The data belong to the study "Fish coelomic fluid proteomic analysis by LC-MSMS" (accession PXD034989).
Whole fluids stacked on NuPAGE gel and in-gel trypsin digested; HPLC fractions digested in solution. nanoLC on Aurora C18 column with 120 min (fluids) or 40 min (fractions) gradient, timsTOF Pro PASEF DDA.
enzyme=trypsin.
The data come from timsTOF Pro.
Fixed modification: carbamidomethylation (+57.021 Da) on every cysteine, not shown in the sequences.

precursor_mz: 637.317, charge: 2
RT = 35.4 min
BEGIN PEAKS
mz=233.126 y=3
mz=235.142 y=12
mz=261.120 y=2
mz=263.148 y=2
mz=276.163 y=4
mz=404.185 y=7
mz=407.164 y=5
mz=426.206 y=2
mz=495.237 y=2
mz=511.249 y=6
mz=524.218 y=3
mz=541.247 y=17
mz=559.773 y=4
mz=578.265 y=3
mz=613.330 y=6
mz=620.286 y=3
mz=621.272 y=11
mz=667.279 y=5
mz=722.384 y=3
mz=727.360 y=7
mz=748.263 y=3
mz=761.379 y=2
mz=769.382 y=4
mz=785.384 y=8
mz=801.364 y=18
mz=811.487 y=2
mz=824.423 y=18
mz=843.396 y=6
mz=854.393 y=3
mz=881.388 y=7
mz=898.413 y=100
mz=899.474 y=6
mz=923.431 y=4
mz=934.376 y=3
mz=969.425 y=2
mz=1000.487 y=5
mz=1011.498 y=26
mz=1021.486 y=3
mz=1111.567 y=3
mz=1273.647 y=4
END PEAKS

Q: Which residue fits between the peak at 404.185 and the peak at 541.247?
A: Difference 137.062, in line with histidine (H) (residue mass 137.059).

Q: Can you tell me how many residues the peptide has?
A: The peptide is 11 residues long.

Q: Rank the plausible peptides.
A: YVLPYPHGDGR (prob. 0.99)

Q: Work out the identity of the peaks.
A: 404.19: y(4), 541.25: y(5), 801.36: y(7), 898.41: y(8), 1011.50: y(9), 524.22: y(5)-NH3, 620.29: y(6)-H2O, 621.27: y(6)-NH3, 881.39: y(8)-NH3, 235.14: a(2), 407.16: int PHGD, 495.24: int PYPH, 667.28: int PYPHGD

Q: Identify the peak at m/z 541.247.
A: Peak at m/z 541.247, assigned y(5): the last 5 residues (HGDGR), charge 1+.

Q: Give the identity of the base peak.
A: The ion y(8) accounts for m/z 898.413: the last 8 residues (PYPHGDGR), charge 1+.